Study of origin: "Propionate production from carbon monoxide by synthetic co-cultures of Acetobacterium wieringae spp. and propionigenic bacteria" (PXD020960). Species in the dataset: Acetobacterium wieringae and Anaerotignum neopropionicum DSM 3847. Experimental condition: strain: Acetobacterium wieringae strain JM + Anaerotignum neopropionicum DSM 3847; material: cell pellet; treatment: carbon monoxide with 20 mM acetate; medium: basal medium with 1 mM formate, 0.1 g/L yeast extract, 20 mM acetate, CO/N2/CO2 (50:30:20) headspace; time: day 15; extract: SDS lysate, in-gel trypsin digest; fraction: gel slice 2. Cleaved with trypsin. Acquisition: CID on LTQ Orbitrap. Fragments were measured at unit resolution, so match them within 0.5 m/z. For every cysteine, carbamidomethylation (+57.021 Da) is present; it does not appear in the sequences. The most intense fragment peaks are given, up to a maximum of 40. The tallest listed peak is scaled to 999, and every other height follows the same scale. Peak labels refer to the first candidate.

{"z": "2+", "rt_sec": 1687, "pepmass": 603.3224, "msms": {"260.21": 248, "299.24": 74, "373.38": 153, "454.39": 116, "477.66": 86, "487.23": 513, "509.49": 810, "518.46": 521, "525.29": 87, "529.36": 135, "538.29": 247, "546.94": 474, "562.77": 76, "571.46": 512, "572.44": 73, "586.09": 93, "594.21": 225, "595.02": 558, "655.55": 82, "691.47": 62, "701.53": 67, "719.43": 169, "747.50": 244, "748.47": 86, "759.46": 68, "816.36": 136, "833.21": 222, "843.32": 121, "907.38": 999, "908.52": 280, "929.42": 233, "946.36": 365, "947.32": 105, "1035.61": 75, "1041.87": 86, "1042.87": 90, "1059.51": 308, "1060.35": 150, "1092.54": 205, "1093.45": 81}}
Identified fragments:
ion	m/z
y7	907.38
y8++	518.46
y4	487.23
y9++	546.94
b8	946.36
b9	1059.51
y7 13C	908.52
y2	260.21
y6	747.50
b8-NH3	929.42
precursor-H2O++	594.21
b7	833.21
y9	1092.54
b6	719.43
y3	373.38
b9 13C	1060.35
b7-NH3	816.36
y7++	454.39
b8 13C	947.32
y6 13C	748.47
y9 13C	1093.45
y8	1035.61
b3	299.24
b6-H2O	701.53
a6	691.47
Best candidate: IGQCM(ox)INILK (99%)
Chemical formula: C51H92N14O15S2
Calculated monoisotopic mass: 1204.6308 Da
Mass error: -0.5 ppm
Explained intensity: 66%
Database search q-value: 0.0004
Order not shown by the fragments: M5-I6